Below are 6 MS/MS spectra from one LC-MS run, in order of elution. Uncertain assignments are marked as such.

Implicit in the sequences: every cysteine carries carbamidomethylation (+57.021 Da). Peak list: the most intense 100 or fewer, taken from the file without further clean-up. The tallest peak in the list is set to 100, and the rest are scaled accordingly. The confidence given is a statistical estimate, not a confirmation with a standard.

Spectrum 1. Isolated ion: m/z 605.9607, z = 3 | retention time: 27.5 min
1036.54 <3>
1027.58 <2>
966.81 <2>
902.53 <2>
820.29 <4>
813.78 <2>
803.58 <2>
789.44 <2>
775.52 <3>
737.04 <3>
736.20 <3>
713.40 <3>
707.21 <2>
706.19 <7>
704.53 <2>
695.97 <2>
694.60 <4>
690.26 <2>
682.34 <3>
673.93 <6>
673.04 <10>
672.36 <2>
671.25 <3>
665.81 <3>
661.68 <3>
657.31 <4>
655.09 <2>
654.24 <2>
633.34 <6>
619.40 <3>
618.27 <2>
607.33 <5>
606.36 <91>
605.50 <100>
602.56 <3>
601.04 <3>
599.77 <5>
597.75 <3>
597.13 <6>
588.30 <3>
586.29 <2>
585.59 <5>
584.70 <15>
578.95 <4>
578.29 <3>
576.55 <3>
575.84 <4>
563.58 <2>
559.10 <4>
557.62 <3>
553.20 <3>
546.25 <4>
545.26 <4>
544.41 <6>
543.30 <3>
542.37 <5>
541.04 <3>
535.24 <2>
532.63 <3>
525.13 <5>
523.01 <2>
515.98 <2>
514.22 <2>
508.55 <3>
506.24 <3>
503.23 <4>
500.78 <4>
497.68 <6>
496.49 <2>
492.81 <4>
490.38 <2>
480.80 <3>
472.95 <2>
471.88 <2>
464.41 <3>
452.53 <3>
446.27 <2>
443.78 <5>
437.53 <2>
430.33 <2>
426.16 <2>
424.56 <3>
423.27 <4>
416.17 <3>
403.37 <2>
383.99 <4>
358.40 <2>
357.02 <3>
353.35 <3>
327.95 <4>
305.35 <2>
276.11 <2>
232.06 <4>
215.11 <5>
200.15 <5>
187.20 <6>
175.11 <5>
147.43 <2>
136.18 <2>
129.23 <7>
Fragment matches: nothing assigned
Interpretation: unidentified

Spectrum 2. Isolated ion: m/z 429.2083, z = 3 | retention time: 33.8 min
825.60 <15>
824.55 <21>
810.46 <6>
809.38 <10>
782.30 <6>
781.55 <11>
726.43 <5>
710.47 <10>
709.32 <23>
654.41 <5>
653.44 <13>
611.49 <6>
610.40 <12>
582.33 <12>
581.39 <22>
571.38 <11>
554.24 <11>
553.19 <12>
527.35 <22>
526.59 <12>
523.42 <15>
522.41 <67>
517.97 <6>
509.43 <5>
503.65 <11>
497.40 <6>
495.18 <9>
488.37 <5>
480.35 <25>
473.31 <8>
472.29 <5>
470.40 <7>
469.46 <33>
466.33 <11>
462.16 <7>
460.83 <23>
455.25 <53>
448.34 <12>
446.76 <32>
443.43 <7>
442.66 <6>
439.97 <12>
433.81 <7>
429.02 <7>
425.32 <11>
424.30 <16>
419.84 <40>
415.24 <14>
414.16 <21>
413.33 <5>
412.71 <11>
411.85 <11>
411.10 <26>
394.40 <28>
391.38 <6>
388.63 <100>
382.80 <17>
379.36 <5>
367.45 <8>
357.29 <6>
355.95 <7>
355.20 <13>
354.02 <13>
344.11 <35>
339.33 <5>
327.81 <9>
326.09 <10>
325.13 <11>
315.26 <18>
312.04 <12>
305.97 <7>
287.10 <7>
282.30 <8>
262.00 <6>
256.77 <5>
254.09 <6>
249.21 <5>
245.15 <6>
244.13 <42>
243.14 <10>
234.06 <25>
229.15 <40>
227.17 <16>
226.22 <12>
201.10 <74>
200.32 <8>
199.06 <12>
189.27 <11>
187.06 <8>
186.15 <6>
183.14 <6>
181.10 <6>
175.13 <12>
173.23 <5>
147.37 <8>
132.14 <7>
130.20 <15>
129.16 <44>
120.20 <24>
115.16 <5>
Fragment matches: nothing assigned
Interpretation: no reliable match

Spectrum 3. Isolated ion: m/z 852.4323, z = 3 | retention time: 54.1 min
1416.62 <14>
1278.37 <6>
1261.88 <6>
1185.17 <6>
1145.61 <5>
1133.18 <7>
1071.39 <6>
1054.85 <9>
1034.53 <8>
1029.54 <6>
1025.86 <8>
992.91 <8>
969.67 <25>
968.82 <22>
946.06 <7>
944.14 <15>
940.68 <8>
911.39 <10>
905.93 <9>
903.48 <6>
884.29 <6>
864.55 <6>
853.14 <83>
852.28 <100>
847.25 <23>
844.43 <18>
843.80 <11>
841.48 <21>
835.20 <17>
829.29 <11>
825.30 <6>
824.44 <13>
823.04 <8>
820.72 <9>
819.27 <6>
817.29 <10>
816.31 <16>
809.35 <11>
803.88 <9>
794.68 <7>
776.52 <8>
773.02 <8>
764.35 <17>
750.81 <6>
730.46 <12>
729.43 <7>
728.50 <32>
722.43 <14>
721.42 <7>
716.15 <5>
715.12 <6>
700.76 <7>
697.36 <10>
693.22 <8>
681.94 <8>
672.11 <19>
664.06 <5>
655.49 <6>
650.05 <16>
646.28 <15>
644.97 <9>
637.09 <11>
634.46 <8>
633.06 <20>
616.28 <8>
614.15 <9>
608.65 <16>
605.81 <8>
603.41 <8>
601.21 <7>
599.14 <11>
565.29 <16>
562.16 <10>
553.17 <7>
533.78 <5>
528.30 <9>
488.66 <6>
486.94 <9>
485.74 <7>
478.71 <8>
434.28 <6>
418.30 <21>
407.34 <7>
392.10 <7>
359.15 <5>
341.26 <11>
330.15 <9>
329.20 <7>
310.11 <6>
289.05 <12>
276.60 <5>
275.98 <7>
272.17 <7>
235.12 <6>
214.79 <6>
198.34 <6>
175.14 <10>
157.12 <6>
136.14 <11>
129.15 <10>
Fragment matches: nothing assigned
Interpretation: no peptide assigned

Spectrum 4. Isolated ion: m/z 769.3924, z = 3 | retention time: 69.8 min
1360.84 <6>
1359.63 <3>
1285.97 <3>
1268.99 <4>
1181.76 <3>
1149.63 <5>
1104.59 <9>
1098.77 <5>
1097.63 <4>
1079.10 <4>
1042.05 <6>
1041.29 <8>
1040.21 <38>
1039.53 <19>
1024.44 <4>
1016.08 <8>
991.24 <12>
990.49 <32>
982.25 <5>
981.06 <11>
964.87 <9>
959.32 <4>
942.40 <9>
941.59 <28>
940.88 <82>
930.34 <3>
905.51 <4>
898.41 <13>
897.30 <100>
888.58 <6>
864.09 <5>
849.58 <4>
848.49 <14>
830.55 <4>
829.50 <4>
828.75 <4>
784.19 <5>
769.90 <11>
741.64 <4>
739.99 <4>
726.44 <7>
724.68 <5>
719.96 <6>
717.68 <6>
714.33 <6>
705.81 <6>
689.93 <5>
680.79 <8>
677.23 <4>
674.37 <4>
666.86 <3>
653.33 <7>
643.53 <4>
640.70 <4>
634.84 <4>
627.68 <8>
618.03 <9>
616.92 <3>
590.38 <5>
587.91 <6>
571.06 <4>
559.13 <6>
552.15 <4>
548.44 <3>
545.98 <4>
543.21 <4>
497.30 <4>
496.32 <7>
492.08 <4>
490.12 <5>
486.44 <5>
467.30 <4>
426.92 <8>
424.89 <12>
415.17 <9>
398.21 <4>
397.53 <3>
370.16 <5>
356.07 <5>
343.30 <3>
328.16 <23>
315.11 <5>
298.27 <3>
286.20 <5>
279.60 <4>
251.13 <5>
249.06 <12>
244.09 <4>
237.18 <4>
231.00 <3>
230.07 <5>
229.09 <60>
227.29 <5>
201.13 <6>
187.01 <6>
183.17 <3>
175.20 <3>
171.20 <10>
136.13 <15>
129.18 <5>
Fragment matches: nothing assigned
Interpretation: no confident match

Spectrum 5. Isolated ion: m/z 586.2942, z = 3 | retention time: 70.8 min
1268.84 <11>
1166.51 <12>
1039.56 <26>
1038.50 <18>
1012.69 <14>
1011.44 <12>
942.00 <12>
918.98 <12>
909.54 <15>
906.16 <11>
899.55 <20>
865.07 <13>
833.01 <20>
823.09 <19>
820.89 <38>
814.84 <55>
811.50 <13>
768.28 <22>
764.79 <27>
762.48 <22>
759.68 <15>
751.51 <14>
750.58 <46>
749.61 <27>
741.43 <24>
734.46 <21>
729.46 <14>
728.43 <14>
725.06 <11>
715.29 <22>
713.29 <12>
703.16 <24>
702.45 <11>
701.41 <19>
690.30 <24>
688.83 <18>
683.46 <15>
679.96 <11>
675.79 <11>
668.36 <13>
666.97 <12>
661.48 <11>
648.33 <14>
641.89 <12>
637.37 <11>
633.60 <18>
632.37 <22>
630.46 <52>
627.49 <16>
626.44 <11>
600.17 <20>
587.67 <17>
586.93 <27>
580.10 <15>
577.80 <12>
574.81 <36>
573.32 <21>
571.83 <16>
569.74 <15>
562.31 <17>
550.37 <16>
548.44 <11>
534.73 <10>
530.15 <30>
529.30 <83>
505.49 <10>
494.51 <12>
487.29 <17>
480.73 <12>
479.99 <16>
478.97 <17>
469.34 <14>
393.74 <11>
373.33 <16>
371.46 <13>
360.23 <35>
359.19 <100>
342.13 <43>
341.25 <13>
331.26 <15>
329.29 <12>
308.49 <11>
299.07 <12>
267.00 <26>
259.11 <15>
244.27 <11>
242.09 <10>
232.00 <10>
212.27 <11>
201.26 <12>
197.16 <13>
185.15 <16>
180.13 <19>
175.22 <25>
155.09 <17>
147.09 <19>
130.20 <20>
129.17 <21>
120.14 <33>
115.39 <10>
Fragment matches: 120.14 immonium F; 175.22 y1; 259.11 b2; 341.25 y3-H2O; 342.13 y3-NH3 or y7-H2O(2+); 359.19 y3; 360.23 y3+i; 529.30 y5; 530.15 y5+i; 630.46 y6; 701.41 y7; 702.45 y7+i; 814.84 y14(2+)
Interpretation: EEAFRFFEATGLPSR
Confidence in the match: 95%

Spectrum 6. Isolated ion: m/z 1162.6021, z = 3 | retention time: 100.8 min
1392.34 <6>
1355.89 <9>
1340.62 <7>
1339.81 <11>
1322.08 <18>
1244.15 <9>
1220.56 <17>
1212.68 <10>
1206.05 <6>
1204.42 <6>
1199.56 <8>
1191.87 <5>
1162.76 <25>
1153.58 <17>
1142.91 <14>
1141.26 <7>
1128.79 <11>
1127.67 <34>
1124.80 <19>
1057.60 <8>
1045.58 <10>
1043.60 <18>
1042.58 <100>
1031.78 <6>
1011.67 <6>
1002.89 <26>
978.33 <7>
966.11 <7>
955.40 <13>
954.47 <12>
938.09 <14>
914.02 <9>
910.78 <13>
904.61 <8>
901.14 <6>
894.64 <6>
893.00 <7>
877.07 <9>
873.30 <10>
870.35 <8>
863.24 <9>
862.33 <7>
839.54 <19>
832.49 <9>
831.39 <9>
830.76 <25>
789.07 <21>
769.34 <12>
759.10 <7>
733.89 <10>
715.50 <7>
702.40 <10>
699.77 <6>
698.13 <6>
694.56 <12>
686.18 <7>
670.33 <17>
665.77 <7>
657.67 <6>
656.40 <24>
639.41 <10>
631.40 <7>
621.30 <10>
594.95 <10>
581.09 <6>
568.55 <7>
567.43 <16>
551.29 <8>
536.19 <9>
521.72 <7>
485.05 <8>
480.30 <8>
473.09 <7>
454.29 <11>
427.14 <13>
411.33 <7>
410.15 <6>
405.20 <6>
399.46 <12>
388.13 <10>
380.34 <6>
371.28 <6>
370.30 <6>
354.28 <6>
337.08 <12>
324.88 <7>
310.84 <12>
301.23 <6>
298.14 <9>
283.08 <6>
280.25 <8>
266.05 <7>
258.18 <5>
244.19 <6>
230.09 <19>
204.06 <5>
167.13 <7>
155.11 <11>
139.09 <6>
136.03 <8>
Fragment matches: nothing assigned
Interpretation: none found

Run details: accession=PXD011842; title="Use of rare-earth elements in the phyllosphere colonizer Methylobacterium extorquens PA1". Species of origin: Methylorubrum extorquens PA1. Conditions of this sample: strain: PA1; material: bacterial cells. Peptides were generated by digestion with trypsin. MS2 spectra: HCD, acquired on Orbitrap Fusion. Fragment tolerance: 0.5 m/z.